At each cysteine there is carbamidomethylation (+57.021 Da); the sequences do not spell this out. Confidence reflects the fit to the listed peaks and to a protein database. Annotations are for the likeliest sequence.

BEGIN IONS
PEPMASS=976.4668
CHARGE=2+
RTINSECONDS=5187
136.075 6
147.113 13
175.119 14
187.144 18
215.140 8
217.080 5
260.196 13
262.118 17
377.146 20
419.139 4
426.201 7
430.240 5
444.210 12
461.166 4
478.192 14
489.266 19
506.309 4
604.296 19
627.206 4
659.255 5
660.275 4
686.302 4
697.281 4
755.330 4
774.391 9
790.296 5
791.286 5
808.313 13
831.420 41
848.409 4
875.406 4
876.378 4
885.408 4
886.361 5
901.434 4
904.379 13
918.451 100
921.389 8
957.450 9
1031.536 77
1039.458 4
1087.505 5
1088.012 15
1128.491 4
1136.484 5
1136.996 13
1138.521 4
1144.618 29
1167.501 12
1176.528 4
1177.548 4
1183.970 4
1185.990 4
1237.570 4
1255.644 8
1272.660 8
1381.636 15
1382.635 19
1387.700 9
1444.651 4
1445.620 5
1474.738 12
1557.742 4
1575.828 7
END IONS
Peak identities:
y1: 147.113
y2: 260.196
y4: 489.266
y5: 604.296
y7: 774.391
y8: 831.420
y9: 918.451
y10: 1031.536
y11: 1144.618
y13: 1387.700
y14: 1474.738
b2: 262.118
b3: 377.146
b4: 478.192
b7: 808.313
b8: 921.389
y9-NH3: 901.434
y12-NH3: 1255.644
b4-NH3: 461.166
b7-H2O: 790.296
b7-NH3: 791.286
internal DT: 217.080
internal DTSD: 419.139
internal SDQI: 444.210
Call: FNDTSDQIISGGIDNDIK (very high)
Modifications: none; Monoisotopic mass: 1950.9171 Da; Precursor error: +1.0 ppm; Source protein: U5 small nuclear ribonucleoprotein 40 kDa protein (SNRNP40, Q96DI7); Residues: 201-218; Taxon: Homo sapiens; Observed mass: 1950.919 Da; Order not shown by the fragments: F1-N2, D6-Q7, G12-I13, N15-D16

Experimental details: Taxon: Homo sapiens. The sample: strain: K562; treatment: none (nuclear proteome); extract: nuclear extract, FASP digest; method: label-free, SAX fractionation; fraction: SAX pH 3. How were the ions fragmented? By HCD.